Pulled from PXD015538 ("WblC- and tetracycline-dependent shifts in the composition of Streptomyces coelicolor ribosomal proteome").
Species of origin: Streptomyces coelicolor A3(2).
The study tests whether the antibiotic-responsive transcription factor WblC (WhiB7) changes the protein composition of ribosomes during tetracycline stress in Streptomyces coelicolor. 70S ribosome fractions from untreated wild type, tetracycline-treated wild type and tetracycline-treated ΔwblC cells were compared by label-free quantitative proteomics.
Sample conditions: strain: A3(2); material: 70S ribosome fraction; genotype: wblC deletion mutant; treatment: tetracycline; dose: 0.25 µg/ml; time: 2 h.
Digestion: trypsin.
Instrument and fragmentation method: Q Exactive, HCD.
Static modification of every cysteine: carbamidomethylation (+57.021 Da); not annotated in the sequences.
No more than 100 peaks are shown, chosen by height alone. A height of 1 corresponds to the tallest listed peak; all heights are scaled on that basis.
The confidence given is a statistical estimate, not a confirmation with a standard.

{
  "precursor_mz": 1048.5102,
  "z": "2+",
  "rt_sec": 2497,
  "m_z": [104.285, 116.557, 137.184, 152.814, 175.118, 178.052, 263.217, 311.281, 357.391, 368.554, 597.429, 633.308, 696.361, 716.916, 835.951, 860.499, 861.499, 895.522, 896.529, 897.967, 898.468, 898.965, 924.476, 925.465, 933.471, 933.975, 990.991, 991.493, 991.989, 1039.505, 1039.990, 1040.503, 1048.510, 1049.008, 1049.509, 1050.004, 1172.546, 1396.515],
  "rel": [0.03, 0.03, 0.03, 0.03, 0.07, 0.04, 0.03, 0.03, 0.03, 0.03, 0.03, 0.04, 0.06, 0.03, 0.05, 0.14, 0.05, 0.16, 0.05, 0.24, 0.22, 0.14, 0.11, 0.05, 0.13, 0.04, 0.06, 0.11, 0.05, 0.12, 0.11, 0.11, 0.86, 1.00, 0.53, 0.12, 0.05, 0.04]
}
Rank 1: DADGTLRKAEDVETSVYAR
Probability correct: 90%
Not ruled out: none
Modified residues: none | Elemental formula: C87H142N26O34 | Error: -5.9 ppm | Share of listed intensity explained: 79% | Cleavages seen: 6 of 18 | Precursor neutral mass: 2095.006 Da | Stretches of unproven order: A2-D3, G4-E10, V12-E13, T14-A18
Assigned peaks:
- 175.118: y1 +R
- 696.361: y6
- 924.476: y8 +VE
- 1039.505: y9 +D
- 897.967: y16++
- 990.991: y18++ +AD
- 1172.546: b11
- 1039.990: p-NH3++
- 1048.510: p++
- 898.468: y16++ isotope
- 898.965: y16++ 2nd isotope
- 991.493: y18++ isotope
- 991.989: y18++ 2nd isotope
- 1040.503: y9 isotope
- 1049.008: p++ isotope
- 1049.509: p++ 2nd isotope
- 1050.004: p++ 3rd isotope